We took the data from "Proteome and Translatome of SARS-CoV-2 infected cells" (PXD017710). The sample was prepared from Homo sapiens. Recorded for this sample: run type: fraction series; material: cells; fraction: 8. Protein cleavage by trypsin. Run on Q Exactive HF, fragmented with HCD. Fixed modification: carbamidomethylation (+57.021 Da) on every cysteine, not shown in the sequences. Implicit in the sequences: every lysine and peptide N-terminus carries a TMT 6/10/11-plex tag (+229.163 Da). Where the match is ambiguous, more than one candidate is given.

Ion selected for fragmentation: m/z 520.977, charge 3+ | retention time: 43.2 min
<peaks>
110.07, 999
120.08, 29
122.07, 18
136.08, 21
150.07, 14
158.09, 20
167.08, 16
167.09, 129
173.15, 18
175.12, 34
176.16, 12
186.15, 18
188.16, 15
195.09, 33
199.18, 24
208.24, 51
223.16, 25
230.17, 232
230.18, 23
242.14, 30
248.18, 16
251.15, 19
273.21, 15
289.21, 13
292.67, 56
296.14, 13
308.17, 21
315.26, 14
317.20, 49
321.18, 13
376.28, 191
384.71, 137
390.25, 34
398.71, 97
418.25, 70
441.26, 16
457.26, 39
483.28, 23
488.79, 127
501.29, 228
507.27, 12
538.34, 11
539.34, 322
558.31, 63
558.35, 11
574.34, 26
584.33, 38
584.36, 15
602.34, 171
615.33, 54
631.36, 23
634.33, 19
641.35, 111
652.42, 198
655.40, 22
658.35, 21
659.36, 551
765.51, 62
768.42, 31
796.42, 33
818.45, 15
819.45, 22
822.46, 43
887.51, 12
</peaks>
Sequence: STT[Dehydrated]TGHLIYK (confidence 0.80); alternatively another sequence or form (confidence 0.20)
Fragment assignments:
- imm. H, 110.07
- b5, 659.36
- y2, 539.34
- whole tag, 230.17
- b3, 501.29
- y3, 652.42
- y1, 376.28
- b4, 602.34
- int(GH-CO), 167.09
- b5-H2O, 641.35
- b6^2, 398.71
- b2, 418.25
- y4, 765.51
- b1, 317.20
- b4-H2O, 584.33
- a2, 390.25
- b6, 796.42
- int(GH), 195.09
- a6, 768.42
- a4, 574.34
- int(HL-CO), 223.16
- a5, 631.36
- b3-H2O, 483.28
- int(GHL), 308.17
- imm. Y, 136.08
- int(HL), 251.15
- a1, 289.21
- int(TGH), 296.14